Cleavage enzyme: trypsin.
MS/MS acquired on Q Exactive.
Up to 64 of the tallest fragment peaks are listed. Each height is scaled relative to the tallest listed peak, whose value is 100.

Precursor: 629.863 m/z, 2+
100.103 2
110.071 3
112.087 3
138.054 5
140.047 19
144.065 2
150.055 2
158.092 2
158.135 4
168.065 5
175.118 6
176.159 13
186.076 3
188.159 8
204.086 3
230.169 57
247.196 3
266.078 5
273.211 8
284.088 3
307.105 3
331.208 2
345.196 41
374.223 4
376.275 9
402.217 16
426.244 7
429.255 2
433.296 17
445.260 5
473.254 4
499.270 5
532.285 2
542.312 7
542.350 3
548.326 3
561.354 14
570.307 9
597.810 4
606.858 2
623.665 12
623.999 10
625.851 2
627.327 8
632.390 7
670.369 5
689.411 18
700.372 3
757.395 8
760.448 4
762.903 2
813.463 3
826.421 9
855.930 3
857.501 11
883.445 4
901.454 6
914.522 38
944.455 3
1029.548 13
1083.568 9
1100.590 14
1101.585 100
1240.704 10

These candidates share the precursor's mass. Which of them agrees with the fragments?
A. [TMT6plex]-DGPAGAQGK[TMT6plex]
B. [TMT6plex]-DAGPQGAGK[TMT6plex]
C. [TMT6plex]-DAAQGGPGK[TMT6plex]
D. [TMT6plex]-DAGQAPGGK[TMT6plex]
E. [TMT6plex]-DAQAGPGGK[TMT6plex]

[TMT6plex]-DGPAGAQGK[TMT6plex], option A. b and y ion matches: 16 for A, 10 for B, 6 for C, 7 for D and 6 for E.

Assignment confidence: 99%
Fragment annotation:
cleaved tag 230.169
b1 345.196
a2 374.223
y1 376.275
b2 402.217
y7(2+) 429.255
y2 433.296
b3 499.270
a4 542.312
y3 561.354
b4 570.307
b5 627.327
y4 632.390
y5 689.411
y6 760.448
b7 826.421
y7 857.501
b8 883.445
y8 914.522